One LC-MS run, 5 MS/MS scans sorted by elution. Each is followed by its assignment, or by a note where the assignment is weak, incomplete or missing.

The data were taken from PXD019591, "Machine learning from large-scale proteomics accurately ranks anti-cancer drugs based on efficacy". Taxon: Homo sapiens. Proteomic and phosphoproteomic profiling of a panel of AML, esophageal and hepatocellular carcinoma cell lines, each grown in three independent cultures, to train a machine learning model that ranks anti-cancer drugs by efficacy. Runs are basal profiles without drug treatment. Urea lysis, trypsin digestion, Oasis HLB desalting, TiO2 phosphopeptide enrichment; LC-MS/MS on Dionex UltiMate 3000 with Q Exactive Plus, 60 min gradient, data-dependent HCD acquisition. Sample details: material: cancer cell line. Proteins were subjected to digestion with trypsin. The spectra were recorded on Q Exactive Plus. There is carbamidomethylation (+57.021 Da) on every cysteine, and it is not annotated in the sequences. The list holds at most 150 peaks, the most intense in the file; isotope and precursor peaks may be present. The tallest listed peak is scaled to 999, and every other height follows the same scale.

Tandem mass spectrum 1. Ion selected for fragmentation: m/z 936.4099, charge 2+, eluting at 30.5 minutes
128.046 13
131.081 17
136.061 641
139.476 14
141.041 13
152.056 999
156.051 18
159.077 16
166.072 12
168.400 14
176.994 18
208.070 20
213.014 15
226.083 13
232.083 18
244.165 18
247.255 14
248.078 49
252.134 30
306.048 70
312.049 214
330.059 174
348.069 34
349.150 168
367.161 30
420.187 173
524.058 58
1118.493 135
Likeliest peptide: [-17.0265]-QPASAQSTPSTTPHSS[+79.9663]PK
P(correct): 25%
Could also be: [-17.0265]-QPASAQSTPSTT[+79.9663]PHSSPK - 15%; [-17.0265]-QPASAQSTPSTTPHS[+79.9663]SPK - 10%; something else - 50%
Neutral mass: 1870.805 Da
Assignments, assuming the first: 244.165 y2, 252.134 a3, 349.150 b4-18, 367.161 b4, 420.187 b5-18, 1118.493 y10

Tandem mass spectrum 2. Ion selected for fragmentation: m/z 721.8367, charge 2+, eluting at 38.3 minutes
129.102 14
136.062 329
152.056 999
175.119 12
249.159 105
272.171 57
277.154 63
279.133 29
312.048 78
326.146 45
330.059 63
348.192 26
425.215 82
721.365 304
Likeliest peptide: YIASVQGSTPS[+79.9663]PR
P(correct): 45%
Could also be: YIASVQGST[+79.9663]PSPR - 20%; YIASVQGS[+79.9663]TPSPR - 15%; YIAS[+79.9663]VQGSTPSPR - 10%
Organism: Homo sapiens
Neutral mass: 1441.659 Da
Assignments, assuming the first: 175.119 y1, 249.159 a2, 272.171 y2, 277.154 b2, 348.192 b3

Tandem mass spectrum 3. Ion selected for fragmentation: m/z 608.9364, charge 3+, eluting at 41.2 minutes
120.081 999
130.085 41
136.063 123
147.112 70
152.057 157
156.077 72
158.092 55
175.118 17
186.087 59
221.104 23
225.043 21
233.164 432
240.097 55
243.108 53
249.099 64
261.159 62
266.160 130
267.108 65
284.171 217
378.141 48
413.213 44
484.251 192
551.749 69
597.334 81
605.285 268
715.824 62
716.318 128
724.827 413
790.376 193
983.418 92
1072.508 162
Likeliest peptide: FLQEHGS[+79.9663]DSFLAEHK
P(correct): 50%
Could also be: FLQEHGSDS[+79.9663]FLAEHK - 45%
Organism: Homo sapiens
Neutral mass: 1823.787 Da
Assignments, assuming the first: 120.081 imm. F, 130.085 y1-17, 147.112 y1, 233.164 a2, 249.099 int. EH-18, 261.159 b2, 266.160 y2-18, 267.108 int. EH, 284.171 y2, 413.213 y3, 484.251 y4, 597.334 y5, 605.285 y11-98^2+, 790.376 y14-98^2+, 983.418 b9-98, 1072.508 y10-98

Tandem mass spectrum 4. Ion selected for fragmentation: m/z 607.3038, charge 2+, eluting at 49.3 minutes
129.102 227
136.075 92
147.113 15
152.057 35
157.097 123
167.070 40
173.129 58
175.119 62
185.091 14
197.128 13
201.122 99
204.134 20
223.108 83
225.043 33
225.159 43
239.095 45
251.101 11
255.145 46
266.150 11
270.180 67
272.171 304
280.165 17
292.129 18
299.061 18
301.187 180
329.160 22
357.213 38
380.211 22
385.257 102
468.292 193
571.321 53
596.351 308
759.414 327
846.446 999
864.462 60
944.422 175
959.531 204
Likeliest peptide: GVISYQT[+79.9663]LPR
P(correct): 99%
Could also be: none found
Elemental formula: C51H85N14O18P
Error: +2.2 ppm
Organism: Homo sapiens
Neutral mass: 1212.593 Da
Order taken from the database: G1-V2, Y5-T7
Assignments: 129.102 a2, 136.075 imm. Y, 157.097 b2, 173.129 int. IS-28, 175.119 y1, 201.122 int. IS, 223.108 int. SY-28, 251.101 int. SY, 255.145 y2-17, 270.180 b3, 272.171 y2, 292.129 int. YQ, 357.213 b4, 380.211 y6-98^2+, 385.257 y3, 468.292 y4-98, 596.351 y5-98, 759.414 y6-98, 846.446 y7-98, 944.422 y7, 959.531 y8-98

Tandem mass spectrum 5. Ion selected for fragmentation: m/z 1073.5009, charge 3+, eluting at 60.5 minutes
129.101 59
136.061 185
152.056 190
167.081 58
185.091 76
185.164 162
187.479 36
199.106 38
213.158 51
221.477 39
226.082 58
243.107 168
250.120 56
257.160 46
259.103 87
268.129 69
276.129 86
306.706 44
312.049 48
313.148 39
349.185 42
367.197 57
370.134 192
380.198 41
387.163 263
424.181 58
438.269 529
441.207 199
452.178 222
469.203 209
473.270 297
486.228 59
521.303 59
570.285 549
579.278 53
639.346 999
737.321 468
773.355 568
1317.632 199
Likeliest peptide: SGNQVSEYISNTFLDKQNDVEIPS[+79.9663]PTQK
P(correct): 60%
Could also be: something else - 40%
Neutral mass: 3217.481 Da
Assignments: 129.101 y1-18, 199.106 int. PT, 243.107 int. NQ, 257.160 y2-18, 259.103 b3, 370.134 b4-17, 387.163 b4, 469.203 b5-17, 473.270 y4, 486.228 b5, 639.346 y6-98, 737.321 y6